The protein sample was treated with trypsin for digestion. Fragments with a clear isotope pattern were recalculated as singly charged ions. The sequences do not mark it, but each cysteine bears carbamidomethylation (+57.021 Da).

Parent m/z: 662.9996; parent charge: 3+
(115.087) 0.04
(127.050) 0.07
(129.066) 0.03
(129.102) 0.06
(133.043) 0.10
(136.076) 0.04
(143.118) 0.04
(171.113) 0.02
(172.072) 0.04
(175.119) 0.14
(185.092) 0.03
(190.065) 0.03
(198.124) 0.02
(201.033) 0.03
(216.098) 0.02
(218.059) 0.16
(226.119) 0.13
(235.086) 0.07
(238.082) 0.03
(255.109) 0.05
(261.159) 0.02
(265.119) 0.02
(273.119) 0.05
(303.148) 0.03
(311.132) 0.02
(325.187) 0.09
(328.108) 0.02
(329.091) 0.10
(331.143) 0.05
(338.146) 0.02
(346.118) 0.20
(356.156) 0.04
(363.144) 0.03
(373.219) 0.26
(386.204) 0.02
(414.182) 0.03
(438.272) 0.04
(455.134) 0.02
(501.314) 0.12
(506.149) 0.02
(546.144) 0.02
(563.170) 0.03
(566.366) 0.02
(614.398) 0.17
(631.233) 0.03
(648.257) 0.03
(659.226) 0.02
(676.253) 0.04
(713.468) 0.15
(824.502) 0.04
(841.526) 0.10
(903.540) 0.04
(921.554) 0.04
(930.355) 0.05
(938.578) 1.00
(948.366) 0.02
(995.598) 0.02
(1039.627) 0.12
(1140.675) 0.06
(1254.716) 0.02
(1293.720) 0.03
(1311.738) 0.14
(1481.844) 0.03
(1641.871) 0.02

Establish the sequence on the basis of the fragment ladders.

Given a precursor m/z of 662.9996 and a charge of 3+, the neutral mass equals 1985.977 Da.

The y ladder begins at 19.018 (water plus a proton) and is read from the C-terminus:
y1 175.119: +156.101 = R
y3 373.219: +198.100 = a gap that could be P + T
y4 501.314: +128.095 = K
y5 614.398: +113.084 = L/I
y6 713.468: +99.070 = V
y7 841.526: +128.058 = Q
y8 938.578: +97.052 = P
y9 1039.627: +101.049 = T
y10 1140.675: +101.048 = T
y11 1254.716: +114.041 = N
y12 1311.738: +57.022 = G
y14 1481.844: +170.106 = a gap that could be A + V, or G + L/I
y15 1641.871: +160.027 = C(+57.02)
Delta (MH+ - last y): 345.11 = a gap that this step does not resolve

Start at 1.007 (a proton) and follow the b series from the N-terminus:
b2 218.059: +217.052 = a gap that could be C(+57.02) + G
b3 346.118: +128.059 = Q
b4 506.149: +160.031 = C(+57.02)
b5 563.170: +57.021 = G
b6 676.253: +113.083 = L/I
b? 948.366: +272.113 = a gap that this step does not resolve

Together the steps give <gap 217.052>QCGLGNTTPQVLK<gap 198.100>R, with each open stretch written as its mass. L = Leu or Ile.

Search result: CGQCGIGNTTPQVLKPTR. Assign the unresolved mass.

The gap of 217.052 is C(cam)G, calculated 217.052.
The gap of 198.100 is PT, calculated 198.100.
Calculated mass 1985.978 Da; observed 1985.977 Da.

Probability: 99%
Ion assignments: a1 at 133.043, int(GI-CO) at 143.118, int(GI) at 171.113, int(GN) at 172.072, y1 at 175.119, a2 at 190.065, int(PQ-CO) at 198.124, int(NT) at 216.098, b2 at 218.059, int(PQ) at 226.119, int(GNT-H2O) at 255.109, int(GNT) at 273.119, int(PQV) at 325.187, b3-H2O at 328.108, b3-NH3 at 329.091, int(CGI) at 331.143, b3 at 346.118, y3 at 373.219, int(IGNT) at 386.204, int(PQVL) at 438.272, y4 at 501.314, b4 at 506.149, b5-NH3 at 546.144, b5 at 563.170, int(PQVLK) at 566.366, y5 at 614.398, a6 at 648.257, b6-NH3 at 659.226, b6 at 676.253, y6 at 713.468, y7-NH3 at 824.502, y7 at 841.526, y8-NH3 at 921.554, b9-H2O at 930.355, y8 at 938.578, b9 at 948.366, y9 at 1039.627, y10 at 1140.675, y11 at 1254.716, y12-H2O at 1293.720, y12 at 1311.738, y14 at 1481.844, y15 at 1641.871